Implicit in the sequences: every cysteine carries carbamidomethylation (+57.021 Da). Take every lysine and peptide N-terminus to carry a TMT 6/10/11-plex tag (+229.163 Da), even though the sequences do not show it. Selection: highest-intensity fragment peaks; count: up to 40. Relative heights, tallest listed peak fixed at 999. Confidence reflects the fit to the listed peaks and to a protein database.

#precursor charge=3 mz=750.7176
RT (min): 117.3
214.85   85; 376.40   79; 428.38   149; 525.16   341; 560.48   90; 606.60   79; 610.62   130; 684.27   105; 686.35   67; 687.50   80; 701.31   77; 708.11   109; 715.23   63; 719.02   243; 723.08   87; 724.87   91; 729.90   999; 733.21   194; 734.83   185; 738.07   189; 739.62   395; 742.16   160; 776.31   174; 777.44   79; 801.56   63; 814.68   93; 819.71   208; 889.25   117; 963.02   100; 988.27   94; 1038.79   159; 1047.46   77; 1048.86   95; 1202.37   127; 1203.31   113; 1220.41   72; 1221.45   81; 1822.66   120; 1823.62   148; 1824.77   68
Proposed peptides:
#1 LASCDIVVDVGGEYDPRR 90%
Mods: only the fixed ones | Elemental formula: C93[13C]4H157N26[15N]O32S | Precursor mass error: -0.2 ppm | Share of listed intensity explained: 33% | Bond coverage: 7 of 17 | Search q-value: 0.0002 | Protein: MYG1 exonuclease (MYG1, Q9HB07) | Protein's organism: Homo sapiens | Neutral mass: 2249.131 Da | Order not fixed by the main ion series: L1-D5, V8-D9, V10-G12, E13-D15, P16-R17
Fragment assignments:
214.85 y3++
428.38 y3
525.16 y9++
708.11 b12++
738.07 y13++
776.31 b5
777.44 b5 13C
889.25 b6
988.27 b7
1038.79 b17++
1202.37 b9
1203.31 b9 13C
1822.66 b15
1823.62 b15 13C

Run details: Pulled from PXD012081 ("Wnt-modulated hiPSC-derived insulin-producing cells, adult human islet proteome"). Derived from Homo sapiens. Conditions of this sample: run type: fraction series; material: hiPSC-derived pancreatic endocrine cells and adult pancreatic islets (mixed in TMT pool); extract: basic pH reversed-phase peptide fraction. Cleavage enzyme: trypsin. For these measurements the instrument was Orbitrap Fusion and fragmentation was done by CID. The fragment scans are low resolution (about ±0.5 m/z).